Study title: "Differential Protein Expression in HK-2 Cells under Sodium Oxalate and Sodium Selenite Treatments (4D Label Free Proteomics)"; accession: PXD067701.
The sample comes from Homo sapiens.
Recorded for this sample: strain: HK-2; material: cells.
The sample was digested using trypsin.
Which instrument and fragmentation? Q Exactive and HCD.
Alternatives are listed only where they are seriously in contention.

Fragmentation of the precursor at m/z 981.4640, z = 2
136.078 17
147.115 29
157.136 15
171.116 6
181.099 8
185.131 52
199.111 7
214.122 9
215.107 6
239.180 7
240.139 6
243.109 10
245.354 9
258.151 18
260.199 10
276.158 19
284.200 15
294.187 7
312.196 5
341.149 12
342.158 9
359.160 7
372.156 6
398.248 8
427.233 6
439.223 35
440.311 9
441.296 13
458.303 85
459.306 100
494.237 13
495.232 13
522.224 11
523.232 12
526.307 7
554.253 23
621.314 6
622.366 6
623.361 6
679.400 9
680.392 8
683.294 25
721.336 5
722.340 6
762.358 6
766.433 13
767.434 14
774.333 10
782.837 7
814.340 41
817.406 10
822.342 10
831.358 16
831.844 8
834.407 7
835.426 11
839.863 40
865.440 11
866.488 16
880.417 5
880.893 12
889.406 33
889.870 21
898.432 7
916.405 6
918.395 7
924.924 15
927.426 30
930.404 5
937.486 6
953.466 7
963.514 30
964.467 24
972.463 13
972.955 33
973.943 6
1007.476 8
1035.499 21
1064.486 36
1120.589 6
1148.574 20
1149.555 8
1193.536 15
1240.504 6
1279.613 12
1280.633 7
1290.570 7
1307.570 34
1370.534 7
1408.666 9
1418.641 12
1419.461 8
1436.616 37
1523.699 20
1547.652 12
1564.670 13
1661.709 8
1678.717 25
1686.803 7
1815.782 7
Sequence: LAVNQENEHLMEDYEK
Estimated probability: 0.99
Mods: none | Precursor mass error: +15.2 ppm | Explained intensity: 55% | Bonds covered: 15 of 15 | Protein: Alpha-actinin-4 (ACTN4, O43707) | Residues: 285-300 | Taxon: Homo sapiens | Order taken from the database: none
Fragment matches:
mz,ion
136.078,immonium Y
147.115,y1
157.136,a2
171.116,AV internal
185.131,b2
214.122,VN internal
243.109,NQ internal
258.151,y2-H2O
276.158,y2
284.200,b3
372.156,NQE internal
398.248,b4
439.223,y3
526.307,b5
554.253,y4
683.294,y5
762.358,b13²⁺
774.333,y12-NH3²⁺
782.837,y12²⁺
814.340,y6
831.358,y13-NH3²⁺
839.863,y13²⁺
880.417,b8-H2O
880.893,y14-NH3²⁺
889.406,y14²⁺
898.432,b8
916.405,y15-NH3²⁺
924.924,y15²⁺
927.426,y7
972.463,p-H2O²⁺
972.955,p-NH3²⁺
1035.499,b9
1064.486,y8
1120.589,a10
1148.574,b10
1193.536,y9
1279.613,b11
1307.570,y10
1408.666,b12
1436.616,y11
1523.699,b13
1547.652,y12-NH3
1564.670,y12
1661.709,y13-NH3
1678.717,y13
1815.782,b15